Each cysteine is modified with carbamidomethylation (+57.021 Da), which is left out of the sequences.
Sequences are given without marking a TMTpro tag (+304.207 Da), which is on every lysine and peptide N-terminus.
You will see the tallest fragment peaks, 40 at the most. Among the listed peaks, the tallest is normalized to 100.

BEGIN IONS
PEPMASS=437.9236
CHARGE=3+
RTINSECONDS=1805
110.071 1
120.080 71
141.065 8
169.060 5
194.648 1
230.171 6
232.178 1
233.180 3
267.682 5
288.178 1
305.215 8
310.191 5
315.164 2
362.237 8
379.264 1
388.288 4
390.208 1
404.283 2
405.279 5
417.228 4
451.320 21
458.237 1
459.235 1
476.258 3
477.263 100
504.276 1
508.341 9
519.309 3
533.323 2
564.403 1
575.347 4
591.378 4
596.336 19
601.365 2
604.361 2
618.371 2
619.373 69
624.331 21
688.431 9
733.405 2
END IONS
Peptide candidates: {"GDFPT[Dehydrated]GK": "90%"}
Modifications: dehydration on T5
Theoretical neutral mass: 1310.7480 Da
Explained intensity: 66%
Cleavages seen: 6 of 6
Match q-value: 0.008
From protein: Thyroid hormone receptor-associated protein 3 (THRAP3, Q9Y2W1)
Protein positions: 552-558
Species: Homo sapiens
Neutral mass: 1310.749 Da
Assigned peaks: y1 +K 451.320 | y2 +G 508.341 | y3 +T[Dehydrated] 591.378 | y4 +P 688.431 | b1 +G 362.237 | b2 +D 477.263 | b3 +F 624.331 | a3 596.336 | internal T[Dehydrated]G 141.065 | imm F 120.080 | whole tag 305.215

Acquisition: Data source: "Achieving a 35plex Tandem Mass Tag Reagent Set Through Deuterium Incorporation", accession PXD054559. Species sampled: Homo sapiens. Sample conditions: material: cells. Digest: trypsin. Fragmentation technique: HCD.